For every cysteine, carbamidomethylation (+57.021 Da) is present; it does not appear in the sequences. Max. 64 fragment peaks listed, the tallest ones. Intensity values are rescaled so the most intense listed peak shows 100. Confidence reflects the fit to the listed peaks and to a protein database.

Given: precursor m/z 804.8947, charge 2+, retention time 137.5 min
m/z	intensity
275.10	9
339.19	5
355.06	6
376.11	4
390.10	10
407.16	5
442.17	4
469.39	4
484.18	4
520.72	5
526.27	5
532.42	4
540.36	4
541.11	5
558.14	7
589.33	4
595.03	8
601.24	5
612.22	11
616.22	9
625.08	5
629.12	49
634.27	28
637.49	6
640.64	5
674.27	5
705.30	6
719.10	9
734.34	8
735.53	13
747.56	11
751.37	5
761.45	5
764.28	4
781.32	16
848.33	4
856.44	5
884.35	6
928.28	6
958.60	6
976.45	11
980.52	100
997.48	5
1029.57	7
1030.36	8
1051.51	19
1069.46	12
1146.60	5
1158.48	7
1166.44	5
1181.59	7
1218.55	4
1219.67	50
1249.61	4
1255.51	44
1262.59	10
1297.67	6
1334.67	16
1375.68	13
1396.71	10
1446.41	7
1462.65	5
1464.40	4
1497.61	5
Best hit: NCDPAAPLM[Oxidation]LYISK
Match confidence: confident
Competing matches: none in contention
Modifications: oxidation on M9 | Monoisotopic mass: 1607.7688 Da | Precursor mass error: +3.8 ppm | Bonds covered: 8 of 13 | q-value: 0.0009 | Precursor neutral mass: 1607.775 Da
Peaks accounted for:
* 275.10 = b2
* 390.10 = b3
* 442.17 = y7(2+)
* 526.27 = y9(2+)
* 541.11 = b5-17
* 558.14 = b5
* 601.24 = a6
* 612.22 = b6-17
* 629.12 = b6
* 980.52 = y8
* 1051.51 = y9
* 1219.67 = y11
* 1262.59 = b11
* 1334.67 = y12
* 1375.68 = b12
* 1462.65 = b13

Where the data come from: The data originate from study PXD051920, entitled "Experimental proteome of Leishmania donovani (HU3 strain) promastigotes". Taxon: Leishmania donovani. Sample conditions: strain: HU3; material: promastigote cells; time: mid-logarithmic growth phase; medium: RPMI with 10% fetal bovine serum and hemin. Digestion of the proteins employed trypsin. Mass spectrometer: LTQ Orbitrap Velos. The fragment scans are low resolution (about ±0.5 m/z).